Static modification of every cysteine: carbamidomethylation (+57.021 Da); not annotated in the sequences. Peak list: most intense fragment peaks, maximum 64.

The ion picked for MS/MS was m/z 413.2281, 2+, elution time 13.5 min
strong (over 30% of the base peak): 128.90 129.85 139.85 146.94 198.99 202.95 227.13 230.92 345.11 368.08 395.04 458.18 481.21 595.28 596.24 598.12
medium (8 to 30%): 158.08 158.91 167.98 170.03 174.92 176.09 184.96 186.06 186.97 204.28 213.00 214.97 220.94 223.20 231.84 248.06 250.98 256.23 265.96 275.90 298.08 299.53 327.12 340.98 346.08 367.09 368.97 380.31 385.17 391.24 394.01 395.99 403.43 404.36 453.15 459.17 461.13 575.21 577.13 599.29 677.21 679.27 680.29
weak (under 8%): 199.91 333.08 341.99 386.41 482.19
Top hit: TEHLPTK
Reliability: 0.99
Elemental formula: C36H60N10O12; Monoisotopic mass: 824.4392 Da; Share of listed intensity explained: 47%; Backbone bonds with an ion: 5 of 6; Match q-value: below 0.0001; Protein: Transcription-repair-coupling factor (mfd, P30958); Observed mass: 824.442 Da; Residues the ladder does not order: T1-E2
Fragment ions: y3 (345.11); y5 (595.28); a2 (202.95); b2 (230.92); y1 (146.94); b3 (368.08); y4 (458.18); b4 (481.21); y5 13C (596.24); y5(2+) (298.08); precursor-H2O(2+) (404.36); y3-H2O (327.12); y2 (248.06); b6 (679.27); b3 13C (368.97); y4 13C (459.17); b2-H2O (213.00); b6 13C (680.29); b4 13C (482.19)

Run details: The specimen is from Escherichia coli. Protease: trypsin. Run on LTQ Orbitrap Elite, fragmented with CID. Fragment tolerance: 0.5 m/z.